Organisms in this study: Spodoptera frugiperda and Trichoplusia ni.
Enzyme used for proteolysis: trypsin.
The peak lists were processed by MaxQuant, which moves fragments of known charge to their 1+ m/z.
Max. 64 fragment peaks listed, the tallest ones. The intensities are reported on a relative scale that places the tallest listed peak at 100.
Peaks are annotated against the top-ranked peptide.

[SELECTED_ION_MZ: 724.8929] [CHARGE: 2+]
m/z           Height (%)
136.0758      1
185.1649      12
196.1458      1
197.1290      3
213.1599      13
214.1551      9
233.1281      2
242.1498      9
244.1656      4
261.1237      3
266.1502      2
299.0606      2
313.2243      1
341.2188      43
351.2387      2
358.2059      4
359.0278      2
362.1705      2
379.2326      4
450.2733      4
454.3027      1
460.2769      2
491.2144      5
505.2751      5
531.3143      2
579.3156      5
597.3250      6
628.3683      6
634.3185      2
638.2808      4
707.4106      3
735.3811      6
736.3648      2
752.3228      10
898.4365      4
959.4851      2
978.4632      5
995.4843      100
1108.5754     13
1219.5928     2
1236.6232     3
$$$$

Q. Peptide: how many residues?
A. Residues: 12.

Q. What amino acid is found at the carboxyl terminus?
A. Lysine, i.e. K.

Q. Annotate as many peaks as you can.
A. imm(Y) = 136.0758, a2 = 185.1649, b2 = 213.1599, LQ-CO internal = 214.1551, PY-CO internal = 233.1281, LQ internal = 242.1498, y2 = 244.1656, PY internal = 261.1237, a3 = 313.2243, b3 = 341.2188, y3 = 358.2059, PYT internal = 362.1705, b4 = 454.3027, PYTE internal = 491.2144, y4 = 505.2751, y5 = 634.3185, PYTEF internal = 638.2808, PYTEFN internal = 752.3228, y7 = 898.4365, y8-NH3 = 978.4632, y8 = 995.4843, y9 = 1108.5754, y10-NH3 = 1219.5928, y10 = 1236.6232

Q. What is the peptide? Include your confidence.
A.
* VLQIPYTEFNPK (high, 99%)

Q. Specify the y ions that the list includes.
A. y2, y3, y4, y5, y7, y8, y9 and y10.

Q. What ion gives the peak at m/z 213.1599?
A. At m/z 213.1599: b2, corresponding to the first 2 residues (VL), charge 1+.

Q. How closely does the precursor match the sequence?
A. Referenced to the computed m/z of 724.8928, the error is +0.1 ppm.